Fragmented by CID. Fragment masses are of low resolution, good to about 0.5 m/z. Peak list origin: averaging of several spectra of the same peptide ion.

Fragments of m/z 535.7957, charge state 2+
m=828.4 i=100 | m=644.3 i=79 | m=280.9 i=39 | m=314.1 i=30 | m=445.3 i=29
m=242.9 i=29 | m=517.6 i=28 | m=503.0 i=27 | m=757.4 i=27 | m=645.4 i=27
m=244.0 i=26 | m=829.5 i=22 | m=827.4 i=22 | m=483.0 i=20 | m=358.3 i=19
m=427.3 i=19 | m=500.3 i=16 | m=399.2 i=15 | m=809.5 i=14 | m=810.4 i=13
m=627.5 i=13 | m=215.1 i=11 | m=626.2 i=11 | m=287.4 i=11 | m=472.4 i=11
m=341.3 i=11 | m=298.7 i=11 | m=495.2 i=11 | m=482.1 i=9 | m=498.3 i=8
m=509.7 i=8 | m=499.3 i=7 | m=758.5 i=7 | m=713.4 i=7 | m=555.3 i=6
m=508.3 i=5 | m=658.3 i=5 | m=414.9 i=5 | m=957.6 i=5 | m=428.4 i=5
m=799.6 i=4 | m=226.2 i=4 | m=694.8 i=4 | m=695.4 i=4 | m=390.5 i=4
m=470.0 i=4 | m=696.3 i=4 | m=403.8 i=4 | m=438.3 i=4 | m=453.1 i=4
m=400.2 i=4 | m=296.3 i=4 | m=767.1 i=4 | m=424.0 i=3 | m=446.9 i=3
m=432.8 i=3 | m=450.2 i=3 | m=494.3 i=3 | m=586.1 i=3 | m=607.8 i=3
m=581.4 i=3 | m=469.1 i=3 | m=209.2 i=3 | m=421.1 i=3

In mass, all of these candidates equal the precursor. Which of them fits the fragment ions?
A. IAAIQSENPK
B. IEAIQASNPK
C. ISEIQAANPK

Best fit: B

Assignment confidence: 99%
Peak annotations: y3 = 358.3, y4 = 445.3, y6 = 644.3, y7 = 757.4, y8 = 828.4, y9 = 957.6, b2 = 242.9, b3 = 314.1, b4 = 427.3, b5 = 555.3, b7 = 713.4, b8 = 827.4, y5-H2O = 498.3, b7-H2O = 695.4, b8-H2O = 809.5, a2 = 215.1, a4 = 399.2, b6 or y6-H2O = 626.2, b4 iso1 = 428.4, y6 iso1 = 645.4, y7 iso1 = 758.5, y8 iso1 = 829.5